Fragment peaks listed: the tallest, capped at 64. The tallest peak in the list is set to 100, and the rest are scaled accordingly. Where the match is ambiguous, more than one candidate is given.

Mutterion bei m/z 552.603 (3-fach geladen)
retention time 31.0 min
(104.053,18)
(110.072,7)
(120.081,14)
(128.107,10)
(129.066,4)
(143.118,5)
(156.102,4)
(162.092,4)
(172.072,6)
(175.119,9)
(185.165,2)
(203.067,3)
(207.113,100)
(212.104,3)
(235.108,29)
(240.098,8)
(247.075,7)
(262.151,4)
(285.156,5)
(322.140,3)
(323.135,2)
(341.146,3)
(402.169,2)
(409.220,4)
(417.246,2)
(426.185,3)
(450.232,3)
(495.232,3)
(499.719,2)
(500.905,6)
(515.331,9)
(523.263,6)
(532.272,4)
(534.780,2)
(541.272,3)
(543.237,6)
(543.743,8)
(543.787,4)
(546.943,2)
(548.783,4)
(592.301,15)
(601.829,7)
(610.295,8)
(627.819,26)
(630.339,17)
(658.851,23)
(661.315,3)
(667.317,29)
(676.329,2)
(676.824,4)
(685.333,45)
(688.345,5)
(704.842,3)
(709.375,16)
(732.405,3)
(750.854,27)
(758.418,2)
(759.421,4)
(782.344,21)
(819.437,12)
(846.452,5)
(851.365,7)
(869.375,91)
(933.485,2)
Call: (+42.01)-LMDASARPANHSSTR
Estimated confidence: 0.99
Monoisotopic mass: 1654.7846 Da | Share of listed intensity explained: 26% | Order not shown by the fragments: A6-H11, S12-T14
Ion assignments: [(104.053, "imm M"), (110.072, "imm H"), (128.107, "a1"), (156.102, "b1"), (175.119, "y1"), (402.169, "b3"), (450.232, "y4"), (500.905, "y14 3+"), (548.783, "y10 2+"), (592.301, "y11 2+"), (627.819, "y12 2+"), (676.329, "y13-H2O 2+"), (676.824, "y13-NH3 2+"), (685.333, "y13 2+"), (750.854, "y14 2+")]

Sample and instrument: The biological material was derived from Homo sapiens. Recorded for this sample: strain: U2OS; material: cells; method: Q Exactive HF. Fragmentation was done with HCD.